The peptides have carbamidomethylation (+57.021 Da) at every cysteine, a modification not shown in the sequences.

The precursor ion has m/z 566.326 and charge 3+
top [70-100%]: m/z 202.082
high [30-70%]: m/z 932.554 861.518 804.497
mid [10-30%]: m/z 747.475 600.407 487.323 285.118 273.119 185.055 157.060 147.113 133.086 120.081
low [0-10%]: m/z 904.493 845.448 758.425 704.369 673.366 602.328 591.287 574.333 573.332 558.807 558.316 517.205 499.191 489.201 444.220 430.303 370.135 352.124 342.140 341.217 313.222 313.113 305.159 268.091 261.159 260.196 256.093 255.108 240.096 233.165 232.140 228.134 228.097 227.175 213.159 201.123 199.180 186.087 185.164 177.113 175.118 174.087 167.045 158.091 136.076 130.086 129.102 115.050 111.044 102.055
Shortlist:
#1 LVAGLLGVESGQDAVIR [90%]
Mods: none; Calculated monoisotopic mass: 1695.9519 Da; Bonds covered: 6 of 16; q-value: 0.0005; Neutral mass: 1695.956 Da; Order not fixed by the main ion series: L1-V2, A3-G4, L5-E9, G11-Q12, D13-I16
Marked peaks:
m/z 102.055: E immonium
m/z 158.091: y1-17
m/z 175.118: y1
m/z 185.164: a2
m/z 213.159: b2
m/z 313.222: a4
m/z 341.217: b4
m/z 573.332: y5
m/z 758.425: y7
m/z 845.448: y8

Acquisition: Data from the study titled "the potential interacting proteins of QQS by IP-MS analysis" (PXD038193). The origin of the sample is Arabidopsis thaliana. Sample conditions: material: anthers; time: flower stage 12-15; genotype: QQS overexpression (35S:QQS-Flag); extract: anti-FLAG immunoprecipitation. The digest was prepared with trypsin. Acquired on LTQ with HCD.